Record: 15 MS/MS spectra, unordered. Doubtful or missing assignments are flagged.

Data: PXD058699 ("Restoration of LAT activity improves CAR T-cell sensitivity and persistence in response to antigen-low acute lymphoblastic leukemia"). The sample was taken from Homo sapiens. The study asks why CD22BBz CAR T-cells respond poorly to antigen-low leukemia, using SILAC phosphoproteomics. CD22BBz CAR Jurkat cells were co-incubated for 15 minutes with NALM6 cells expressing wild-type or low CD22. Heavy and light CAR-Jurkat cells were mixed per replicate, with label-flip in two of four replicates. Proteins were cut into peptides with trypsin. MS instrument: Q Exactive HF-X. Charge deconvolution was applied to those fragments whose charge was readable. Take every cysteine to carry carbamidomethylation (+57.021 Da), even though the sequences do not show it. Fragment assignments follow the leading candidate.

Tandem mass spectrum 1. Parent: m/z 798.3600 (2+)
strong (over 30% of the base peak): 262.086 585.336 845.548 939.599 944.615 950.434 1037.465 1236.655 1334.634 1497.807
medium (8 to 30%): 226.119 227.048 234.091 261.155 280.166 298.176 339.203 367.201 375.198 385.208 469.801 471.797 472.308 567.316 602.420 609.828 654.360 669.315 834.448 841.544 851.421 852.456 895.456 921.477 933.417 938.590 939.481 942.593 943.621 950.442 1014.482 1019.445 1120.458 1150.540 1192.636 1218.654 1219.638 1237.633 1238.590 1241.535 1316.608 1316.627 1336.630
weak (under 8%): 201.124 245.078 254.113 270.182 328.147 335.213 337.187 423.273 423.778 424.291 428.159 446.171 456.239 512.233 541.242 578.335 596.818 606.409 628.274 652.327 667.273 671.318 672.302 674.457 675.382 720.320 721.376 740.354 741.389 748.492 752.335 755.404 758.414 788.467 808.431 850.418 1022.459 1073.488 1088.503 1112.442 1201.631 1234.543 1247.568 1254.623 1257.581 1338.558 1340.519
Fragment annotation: 261.155 y2+ | 375.198 y3+ | 585.336 y5+ | 752.335 y6+ | 950.434 y8+ | 1037.465 y9+ | 1150.540 y10+ | 1334.634 y12+ | 262.086 b2+ | 446.171 b4+ | 654.360 y6-H3PO4+ | 755.404 y7-H3PO4+ | 852.456 y8-H3PO4+ | 939.481 y9-H3PO4+ | 1236.655 y12-H3PO4+ | 1316.627 y12-H2O+ | 428.159 b4-H2O+ | 541.242 b5-H2O+ | 628.274 b6-H2O+ | 234.091 a2+ | 280.166 int. PSL-H2O | 298.176 int. PSL | 385.208 int. PSLS
Putative IDs:
  TCPSLSPTS(ph)PLNNK - confident, 99%

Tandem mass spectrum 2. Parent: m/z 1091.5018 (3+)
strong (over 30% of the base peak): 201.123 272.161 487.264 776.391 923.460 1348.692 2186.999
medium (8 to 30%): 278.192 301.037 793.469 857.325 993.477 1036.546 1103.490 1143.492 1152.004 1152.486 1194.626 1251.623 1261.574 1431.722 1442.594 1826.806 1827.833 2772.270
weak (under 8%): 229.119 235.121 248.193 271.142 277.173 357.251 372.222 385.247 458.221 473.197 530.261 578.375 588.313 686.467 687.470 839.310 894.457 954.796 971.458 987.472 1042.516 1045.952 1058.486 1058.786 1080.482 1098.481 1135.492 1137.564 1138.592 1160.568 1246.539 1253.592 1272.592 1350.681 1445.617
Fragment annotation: 487.264 y5+ | 588.313 y6+ | 776.391 y8+ | 923.460 y9+ | 1036.546 y10+ | 1194.626 y12+ | 1251.623 y13+ | 1348.692 y14+ | 1152.004 y21++ | 201.123 b2+ | 272.161 b3+ | 385.247 b4+ | 1431.722 y15-H3PO4+ | 1143.492 y21-NH3++ | 357.251 a4+ | 235.121 int. PH | 271.142 int. AAQ
Putative IDs:
  TVAISDAAQLPHDYCTT(ph)PGGTLFSTTPGGTR - likely, 70%
  TVAISDAAQLPHDY(ph)CTTPGGTLFSTTPGGTR - unlikely, 10%
  TVAISDAAQLPHDYCT(ph)TPGGTLFSTTPGGTR - unlikely, 5%
The fragments leave the site open.

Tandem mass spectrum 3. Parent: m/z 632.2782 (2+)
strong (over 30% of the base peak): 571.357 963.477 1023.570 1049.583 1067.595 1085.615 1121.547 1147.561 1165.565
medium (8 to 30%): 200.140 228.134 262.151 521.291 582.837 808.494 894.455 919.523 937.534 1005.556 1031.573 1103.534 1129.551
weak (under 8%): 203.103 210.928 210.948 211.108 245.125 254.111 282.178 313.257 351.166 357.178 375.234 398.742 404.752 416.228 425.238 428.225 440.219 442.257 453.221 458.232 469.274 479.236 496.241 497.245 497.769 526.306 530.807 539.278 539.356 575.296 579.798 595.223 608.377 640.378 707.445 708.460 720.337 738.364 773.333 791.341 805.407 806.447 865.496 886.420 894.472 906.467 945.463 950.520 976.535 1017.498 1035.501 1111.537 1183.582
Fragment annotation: 262.151 y2+ | 375.234 y3+ | 571.357 y5+ | 894.455 y7+ | 203.103 b2+ | 245.125 y2-NH3+ | 640.378 y6-H3PO4+ | 720.337 y6-H2O+ | 398.742 y7-H3PO4++ | 963.477 y8-H3PO4+ | 428.225 b4-H3PO4+ | 595.223 b5-H3PO4+ | 791.341 b7-H3PO4+
Putative IDs:
  TTS(ph)RS(ph)PVLSR - likely, 75%
  T(ph)TSRS(ph)PVLSR - unlikely, 10%
The fragments leave the site open.

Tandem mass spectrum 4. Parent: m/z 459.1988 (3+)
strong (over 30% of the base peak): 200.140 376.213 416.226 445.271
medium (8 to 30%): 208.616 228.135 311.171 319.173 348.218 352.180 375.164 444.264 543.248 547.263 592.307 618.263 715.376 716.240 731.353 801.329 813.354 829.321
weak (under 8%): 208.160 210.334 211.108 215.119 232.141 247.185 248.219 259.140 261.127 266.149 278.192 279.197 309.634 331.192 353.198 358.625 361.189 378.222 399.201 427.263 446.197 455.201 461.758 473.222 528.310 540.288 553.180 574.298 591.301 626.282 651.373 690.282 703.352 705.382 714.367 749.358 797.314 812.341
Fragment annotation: 232.141 y2+ | 319.173 y3+ | 416.226 y4+ | 208.616 y4++ | 547.263 y5+ | 716.240 b5+ | 358.625 b5++ | 829.321 b6+ | 399.201 y4-NH3+ | 618.263 b5-H3PO4+ | 309.634 b5-H3PO4++ | 731.353 b6-H3PO4+ | 801.329 a6+ | 553.180 int. NRS(ph)D
Putative IDs:
  YNRS(ph)DIMPSGR - confident, 99%

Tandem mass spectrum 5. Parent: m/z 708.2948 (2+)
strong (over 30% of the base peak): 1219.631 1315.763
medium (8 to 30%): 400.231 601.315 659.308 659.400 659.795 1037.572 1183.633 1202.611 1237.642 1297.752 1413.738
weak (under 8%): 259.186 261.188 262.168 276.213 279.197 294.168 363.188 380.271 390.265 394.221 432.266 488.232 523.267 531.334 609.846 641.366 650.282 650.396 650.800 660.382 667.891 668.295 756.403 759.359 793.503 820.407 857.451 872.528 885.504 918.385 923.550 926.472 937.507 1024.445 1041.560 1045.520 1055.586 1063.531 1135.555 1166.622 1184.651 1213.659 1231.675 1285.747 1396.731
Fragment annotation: 400.231 y3+ | 294.168 b2+ | 756.403 y7-H3PO4+ | 857.451 y8-H3PO4+ | 1024.445 y9-H3PO4+ | 363.188 b3-H3PO4+ | 918.385 b8-H3PO4+ | 659.308 precursor-H3PO4++
Putative IDs:
  RHS(ph)TSSLS(ph)PQR - likely, 70%
  RHS(ph)TSS(ph)LSPQR - unlikely, 10%
  RHS(ph)TS(ph)SLSPQR - unlikely, 5%
The fragments leave the site open.

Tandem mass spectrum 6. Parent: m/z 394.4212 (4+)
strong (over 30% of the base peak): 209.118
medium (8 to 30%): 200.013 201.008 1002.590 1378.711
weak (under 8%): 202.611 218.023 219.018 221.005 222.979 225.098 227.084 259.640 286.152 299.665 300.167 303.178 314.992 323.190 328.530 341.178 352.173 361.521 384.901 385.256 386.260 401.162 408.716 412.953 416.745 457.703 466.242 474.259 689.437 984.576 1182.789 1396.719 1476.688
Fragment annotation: 303.178 y2+ | 466.242 y3+ | 416.745 y6++ | 474.259 y7++ | 286.152 y2-NH3+ | 401.162 b6-H3PO4++ | 457.703 b7-H3PO4++
Putative IDs:
  S(ph)RS(ph)HDRLPYQR - probable, 90%

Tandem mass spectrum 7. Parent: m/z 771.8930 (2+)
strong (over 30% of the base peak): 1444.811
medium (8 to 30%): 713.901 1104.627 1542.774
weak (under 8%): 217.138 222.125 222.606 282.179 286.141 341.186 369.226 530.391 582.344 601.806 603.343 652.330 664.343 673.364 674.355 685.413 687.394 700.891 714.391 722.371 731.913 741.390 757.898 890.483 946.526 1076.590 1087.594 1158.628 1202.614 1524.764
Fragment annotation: 369.226 y3+ | 582.344 y5+ | 1202.614 y11+ | 601.806 y11++ | 652.330 y12++ | 341.186 b4+ | 1104.627 y11-H3PO4+ | 603.343 y12-H3PO4++ | 687.394 y14-H3PO4++ | 222.125 b3-H2O+ | 1076.590 b12-H3PO4+ | 1542.774 precursor+
Putative IDs:
  APATPAS(ph)ATLGRPPR - possible, 45%
  APATPASAT(ph)LGRPPR - possible, 45%
The fragments leave the site open.

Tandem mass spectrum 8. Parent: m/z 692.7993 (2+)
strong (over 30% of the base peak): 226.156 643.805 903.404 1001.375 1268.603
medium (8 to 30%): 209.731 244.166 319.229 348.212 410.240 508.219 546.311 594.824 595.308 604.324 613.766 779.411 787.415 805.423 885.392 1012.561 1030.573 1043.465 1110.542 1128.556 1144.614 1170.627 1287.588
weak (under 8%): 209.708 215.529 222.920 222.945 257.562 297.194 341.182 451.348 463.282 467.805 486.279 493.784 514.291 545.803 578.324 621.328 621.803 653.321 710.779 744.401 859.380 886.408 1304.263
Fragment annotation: 244.166 y2+ | 903.404 b8+ | 226.156 y2-H2O+ | 297.194 y3-H2O+ | 886.408 y8-H2O+ | 805.423 b8-H3PO4+ | 885.392 b8-H2O+ | 1043.465 b10-H3PO4+ | 643.805 precursor-H3PO4++
Putative IDs:
  S(ph)IEASVHVS(ph)APK - unlikely, 25%
  SIEAS(ph)VHVS(ph)APK - unlikely, 20%
  S(ph)IEAS(ph)VHVSAPK - unlikely, 10%
The fragments leave the site open.

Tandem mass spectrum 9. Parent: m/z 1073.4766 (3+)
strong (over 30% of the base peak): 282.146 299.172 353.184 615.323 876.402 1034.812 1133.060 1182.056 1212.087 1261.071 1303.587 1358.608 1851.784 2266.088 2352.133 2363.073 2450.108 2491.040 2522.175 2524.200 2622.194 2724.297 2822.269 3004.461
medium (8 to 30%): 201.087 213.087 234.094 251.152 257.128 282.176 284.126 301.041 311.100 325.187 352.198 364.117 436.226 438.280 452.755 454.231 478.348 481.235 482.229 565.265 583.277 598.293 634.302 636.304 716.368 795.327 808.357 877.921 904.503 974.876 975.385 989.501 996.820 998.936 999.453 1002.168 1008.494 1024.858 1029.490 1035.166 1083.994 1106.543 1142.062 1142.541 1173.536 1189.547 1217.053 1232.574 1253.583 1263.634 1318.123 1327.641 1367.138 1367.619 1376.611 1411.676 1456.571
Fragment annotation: 615.323 y5+ | 716.368 y6+ | 876.402 y7+ | 1232.574 y10+ | 299.172 b3+ | 598.293 y5-NH3+ | 1358.608 y12-H3PO4+ | 998.936 y17-H3PO4++ | 1083.994 y19-H3PO4++ | 2363.073 y21-H3PO4+ | 1182.056 y21-H3PO4++ | 2450.108 y22-H3PO4+ | 1261.071 y23-H3PO4++ | 2622.194 y24-H3PO4+ | 2822.269 y26-H3PO4+ | 282.146 b3-NH3+ | 352.198 b4-H2O+ | 353.184 b4-NH3+ | 482.229 b5-NH3+ | 583.277 b6-NH3+ | 1008.494 b11-NH3+ | 1253.583 b24-H3PO4++
Putative IDs:
  QGLAETASPVAVSLRS(ph)DGS(ph)ENLCTPQQSR - possible, 45%
  QGLAETASPVAVS(ph)LRSDGS(ph)ENLCTPQQSR - unlikely, 35%
  QGLAETASPVAVS(ph)LRS(ph)DGSENLCTPQQSR - unlikely, 5%
The fragments leave the site open.

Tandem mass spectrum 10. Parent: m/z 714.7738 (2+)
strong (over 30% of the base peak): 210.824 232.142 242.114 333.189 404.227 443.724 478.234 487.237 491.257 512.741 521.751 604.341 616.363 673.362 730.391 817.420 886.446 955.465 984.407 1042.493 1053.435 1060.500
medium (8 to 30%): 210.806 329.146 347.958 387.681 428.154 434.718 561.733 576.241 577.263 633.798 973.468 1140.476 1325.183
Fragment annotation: 232.142 y2+ | 333.189 y3+ | 404.227 y4+ | 491.257 y5+ | 604.341 y6+ | 673.362 y7-H3PO4+ | 730.391 y8-H3PO4+ | 817.420 y9-H3PO4+ | 984.407 y10-H3PO4+ | 242.114 b3-H2O+ | 329.146 b4-H2O+
Putative IDs:
  ATSSS(ph)SGS(ph)LSATGR - possible, 55%
  ATS(ph)SSSGS(ph)LSATGR - unlikely, 20%
  ATSS(ph)SSGS(ph)LSATGR - unlikely, 10%
  AT(ph)SSSSGS(ph)LSATGR - unlikely, 5%
The fragments leave the site open.

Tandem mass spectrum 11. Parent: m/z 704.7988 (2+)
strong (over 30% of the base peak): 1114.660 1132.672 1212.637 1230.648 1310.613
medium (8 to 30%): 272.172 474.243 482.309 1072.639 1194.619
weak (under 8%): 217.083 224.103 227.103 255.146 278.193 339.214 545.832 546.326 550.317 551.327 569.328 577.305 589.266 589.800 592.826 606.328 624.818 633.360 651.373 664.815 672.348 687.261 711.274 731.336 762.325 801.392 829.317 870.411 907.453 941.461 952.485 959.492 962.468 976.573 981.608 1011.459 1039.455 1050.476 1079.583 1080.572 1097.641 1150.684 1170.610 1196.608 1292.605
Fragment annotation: 272.172 y2+ | 255.146 y2-NH3+ | 551.327 y5-H3PO4+ | 1039.455 b10-H3PO4+
Putative IDs:
  (pyro)-QTS(ph)PVPSPLS(ph)PR - unlikely, 25%
  (pyro)-QT(ph)SPVPSPLS(ph)PR - unlikely, 15%
  (pyro)-QTS(ph)PVPS(ph)PLSPR - unlikely, 10%
The fragments leave the site open.

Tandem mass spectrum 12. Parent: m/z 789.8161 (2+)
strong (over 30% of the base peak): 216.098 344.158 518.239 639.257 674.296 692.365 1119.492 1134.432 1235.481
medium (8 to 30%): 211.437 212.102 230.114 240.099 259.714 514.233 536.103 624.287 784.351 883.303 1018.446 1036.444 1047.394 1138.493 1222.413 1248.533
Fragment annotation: 518.239 y4+ | 1047.394 y8+ | 1134.432 y9+ | 1235.481 y10+ | 216.098 b2+ | 344.158 b3+ | 674.296 y6-H3PO4+ | 883.303 y7-NH3+ | 1036.444 y9-H3PO4+ | 212.102 int. QT-H2O | 230.114 int. QT
Putative IDs:
  SQQTSFQSS(ph)PCNK - probable, 85%
  SQQTSFQS(ph)SPCNK - unlikely, 10%
The fragments leave the site open.

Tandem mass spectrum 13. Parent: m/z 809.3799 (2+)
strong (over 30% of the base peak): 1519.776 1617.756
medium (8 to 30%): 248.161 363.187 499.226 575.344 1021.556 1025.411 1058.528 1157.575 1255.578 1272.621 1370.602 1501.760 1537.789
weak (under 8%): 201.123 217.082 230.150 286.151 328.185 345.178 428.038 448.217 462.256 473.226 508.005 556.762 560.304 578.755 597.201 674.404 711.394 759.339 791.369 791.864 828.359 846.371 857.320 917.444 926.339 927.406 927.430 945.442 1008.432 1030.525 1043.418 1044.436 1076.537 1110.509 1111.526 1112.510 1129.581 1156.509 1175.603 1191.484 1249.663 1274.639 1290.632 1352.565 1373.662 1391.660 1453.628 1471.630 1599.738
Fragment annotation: 248.161 y2+ | 363.187 y3+ | 462.256 y4+ | 575.344 y5+ | 674.404 y6+ | 1021.556 y9+ | 286.151 b2+ | 597.201 b5+ | 857.320 b7+ | 1043.418 b9+ | 1156.509 b10+ | 578.755 b10++ | 1255.578 b11+ | 1370.602 b12+ | 230.150 y2-H2O+ | 345.178 y3-H2O+ | 499.226 b5-H3PO4+ | 759.339 b7-H3PO4+ | 846.371 b8-H3PO4+ | 926.339 b8-H2O+ | 945.442 b9-H3PO4+ | 1025.411 b9-H2O+ | 473.226 b9-H3PO4++ | 1058.528 b10-H3PO4+ | 1272.621 b12-H3PO4+ | 1373.662 b13-H3PO4+ | 1453.628 b13-H2O+ | 1617.756 precursor+ | 217.082 int. ES | 328.185 int. LVD
Putative IDs:
  RESGS(ph)PYSVLVDTK - probable, 85%
  RES(ph)GSPYSVLVDTK - unlikely, 10%
The fragments leave the site open.

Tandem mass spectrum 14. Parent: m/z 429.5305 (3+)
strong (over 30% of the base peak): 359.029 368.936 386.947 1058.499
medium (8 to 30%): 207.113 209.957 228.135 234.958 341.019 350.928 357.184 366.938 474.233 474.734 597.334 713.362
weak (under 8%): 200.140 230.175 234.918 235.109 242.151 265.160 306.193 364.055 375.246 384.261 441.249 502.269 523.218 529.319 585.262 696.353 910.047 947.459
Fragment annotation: 529.319 y4+ | 265.160 y4++ | 523.218 y8++ | 242.151 b2+ | 713.362 y6-H3PO4+ | 357.184 y6-H3PO4++ | 947.459 y8-H3PO4+ | 474.233 y8-H3PO4++ | 474.734 y8-H3PO4++ isotope
Putative IDs:
  LQSFDS(ph)PERK - probable, 90%

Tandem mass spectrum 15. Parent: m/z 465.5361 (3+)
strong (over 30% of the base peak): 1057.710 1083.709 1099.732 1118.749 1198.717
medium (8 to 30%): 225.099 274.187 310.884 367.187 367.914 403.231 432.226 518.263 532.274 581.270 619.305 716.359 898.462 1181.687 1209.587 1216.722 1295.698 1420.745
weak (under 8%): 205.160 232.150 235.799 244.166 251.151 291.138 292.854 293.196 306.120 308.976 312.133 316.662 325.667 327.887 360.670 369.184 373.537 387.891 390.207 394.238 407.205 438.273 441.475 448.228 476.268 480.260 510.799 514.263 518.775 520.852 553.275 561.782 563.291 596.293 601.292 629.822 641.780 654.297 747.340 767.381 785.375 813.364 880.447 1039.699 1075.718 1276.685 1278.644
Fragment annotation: 274.187 y2+ | 403.231 y3+ | 532.274 y4+ | 619.305 y5+ | 716.359 y6+ | 514.263 y4-H2O+ | 601.292 y5-H2O+ | 785.375 y7-H3PO4+ | 898.462 y8-H3PO4+ | 518.263 y9-H3PO4++ | 561.782 y10-H3PO4++ | 1209.587 y11-H3PO4+ | 581.270 b6-H3PO4+ | 291.138 b6-H3PO4++ | 312.133 int. SSH
Putative IDs:
  SSSHLS(ph)PSEEVR - confident, 99%